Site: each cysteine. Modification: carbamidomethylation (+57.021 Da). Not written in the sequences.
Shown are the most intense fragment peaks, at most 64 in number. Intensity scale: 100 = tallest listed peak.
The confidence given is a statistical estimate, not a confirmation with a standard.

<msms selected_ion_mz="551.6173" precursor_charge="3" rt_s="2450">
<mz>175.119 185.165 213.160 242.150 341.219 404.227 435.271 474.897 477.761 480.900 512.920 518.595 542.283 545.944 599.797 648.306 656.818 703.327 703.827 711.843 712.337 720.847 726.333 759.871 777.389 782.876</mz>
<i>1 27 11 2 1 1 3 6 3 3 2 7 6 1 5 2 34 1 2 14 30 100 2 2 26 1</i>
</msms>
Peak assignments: 175.119 y1 | 185.165 a2 | 213.160 b2 | 242.150 int LQ | 341.219 b3 | 404.227 y6²⁺ | 435.271 y3 | 477.761 y7²⁺ | 480.900 y11³⁺ | 518.595 y12³⁺ | 542.283 y8²⁺ | 545.944 prec-NH3³⁺ | 599.797 y9²⁺ | 648.306 y10-NH3²⁺ | 656.818 y10²⁺ | 711.843 y11-H2O²⁺ | 712.337 y11-NH3²⁺ | 720.847 y11²⁺ | 777.389 y12²⁺
Proposed sequence: VLQNDEFTRDLFR
Estimated confidence: 99%
Other candidates: -
Monoisotopic mass: 1651.8318 Da
Error: -1.1 ppm
Share of listed intensity explained: 94%
Bond coverage: 9 of 12

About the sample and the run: Experimental condition: run type: standard. Fragmentation by HCD. The peptides are synthetic standards.